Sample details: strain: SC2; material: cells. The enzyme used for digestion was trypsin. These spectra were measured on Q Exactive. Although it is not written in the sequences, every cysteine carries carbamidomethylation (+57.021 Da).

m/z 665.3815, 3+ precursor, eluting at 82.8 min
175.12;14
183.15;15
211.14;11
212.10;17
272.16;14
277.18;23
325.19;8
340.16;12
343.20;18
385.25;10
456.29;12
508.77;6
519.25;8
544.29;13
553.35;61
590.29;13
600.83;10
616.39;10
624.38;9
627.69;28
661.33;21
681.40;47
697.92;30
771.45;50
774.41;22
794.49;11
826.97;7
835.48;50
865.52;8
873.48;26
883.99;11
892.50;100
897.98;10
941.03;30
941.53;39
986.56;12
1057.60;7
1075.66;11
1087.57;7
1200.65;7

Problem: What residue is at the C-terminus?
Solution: R = arginine.

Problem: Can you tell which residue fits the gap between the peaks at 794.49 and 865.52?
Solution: The gap equals 71.03 and corresponds to alanine (A), which has a residue mass of 71.04.

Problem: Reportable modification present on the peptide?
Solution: No modification to report.

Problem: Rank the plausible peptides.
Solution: LPNQFYRPLAIGAPAPLR
Reliability: secure, 99%

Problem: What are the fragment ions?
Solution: 175.12 -> y1 | 385.25 -> y3 | 553.35 -> y5 | 277.18 -> y5^2+ | 624.38 -> y6 | 681.40 -> y7 | 794.49 -> y8 | 865.52 -> y9 | 1075.66 -> y11 | 616.39 -> y12^2+ | 697.92 -> y13^2+ | 771.45 -> y14^2+ | 835.48 -> y15^2+ | 892.50 -> y16^2+ | 941.03 -> y17^2+ | 627.69 -> y17^3+ | 211.14 -> b2 | 325.19 -> b3 | 508.77 -> b8^2+ | 1200.65 -> b10 | 600.83 -> b10^2+ | 826.97 -> y15-NH3^2+ | 883.99 -> y16-NH3^2+ | 183.15 -> a2 | 212.10 -> internal-PN | 340.16 -> internal-PNQ | 941.53 -> y17^2+ iso1
Probably mixed in: SALAIVLAAGEGTR (2+, m/z 664.88): 272.16 -> b3 | 343.20 -> b4 | 519.25 -> y5 | 590.29 -> y6 | 661.33 -> y7 | 774.41 -> y8 | 873.48 -> y9 | 986.56 -> y10 | 1057.60 -> y11